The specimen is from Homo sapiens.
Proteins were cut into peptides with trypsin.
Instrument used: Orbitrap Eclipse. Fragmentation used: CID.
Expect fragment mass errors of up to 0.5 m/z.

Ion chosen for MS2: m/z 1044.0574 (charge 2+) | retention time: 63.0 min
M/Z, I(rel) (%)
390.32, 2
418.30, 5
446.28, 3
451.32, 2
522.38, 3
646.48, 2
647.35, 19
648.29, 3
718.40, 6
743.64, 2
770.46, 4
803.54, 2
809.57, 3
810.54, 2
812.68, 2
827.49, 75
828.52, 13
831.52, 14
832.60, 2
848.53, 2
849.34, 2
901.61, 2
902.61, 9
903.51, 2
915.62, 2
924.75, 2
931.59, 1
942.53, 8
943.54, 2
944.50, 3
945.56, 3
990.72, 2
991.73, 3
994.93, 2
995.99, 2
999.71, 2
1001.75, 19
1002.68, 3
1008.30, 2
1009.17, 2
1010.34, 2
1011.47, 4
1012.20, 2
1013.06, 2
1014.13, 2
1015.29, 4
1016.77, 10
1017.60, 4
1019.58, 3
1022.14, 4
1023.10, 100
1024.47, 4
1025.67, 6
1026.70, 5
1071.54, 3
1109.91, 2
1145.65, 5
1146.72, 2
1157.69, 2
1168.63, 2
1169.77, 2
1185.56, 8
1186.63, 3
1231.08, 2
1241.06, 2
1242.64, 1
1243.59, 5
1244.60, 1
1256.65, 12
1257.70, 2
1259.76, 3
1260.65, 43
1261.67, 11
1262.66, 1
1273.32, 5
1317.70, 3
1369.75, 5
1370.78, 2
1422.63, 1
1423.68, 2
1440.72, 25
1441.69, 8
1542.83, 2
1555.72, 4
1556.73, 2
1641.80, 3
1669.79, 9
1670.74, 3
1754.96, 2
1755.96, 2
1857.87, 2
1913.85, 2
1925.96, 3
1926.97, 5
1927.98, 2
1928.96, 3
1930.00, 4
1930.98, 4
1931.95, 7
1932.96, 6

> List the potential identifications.
(+304.21)-INDALANEDGPQVLTGR
Confidence: 0.99

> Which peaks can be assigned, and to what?
418.30: b1, 446.28: y4, 647.35: b3, 648.29: b3 13C, 718.40: b4, 770.46: y7, 809.57: y8-H2O, 827.49: y8, 828.52: y8 13C, 831.52: b5, 832.60: b5 13C, 902.61: b6, 903.51: b6 13C, 942.53: y9, 943.54: y9 13C, 1016.77: b7, 1017.60: b7 13C, 1071.54: y10, 1145.65: b8, 1146.72: b8 13C, 1185.56: y11, 1186.63: y11 13C, 1243.59: b9-NH3, 1244.60: b9-NH3 13C, 1256.65: y12, 1257.70: y12 13C, 1260.65: b9, 1261.67: b9 13C, 1317.70: b10, 1369.75: y13, 1370.78: y13 13C, 1440.72: y14, 1441.69: y14 13C, 1542.83: b12, 1555.72: y15, 1556.73: y15 13C, 1641.80: b13, 1669.79: y16, 1670.74: y16 13C, 1754.96: b14, 1755.96: b14 13C

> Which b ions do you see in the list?
b1, b3, b4, b5, b6, b7, b8, b9, b10, b12, b13 and b14.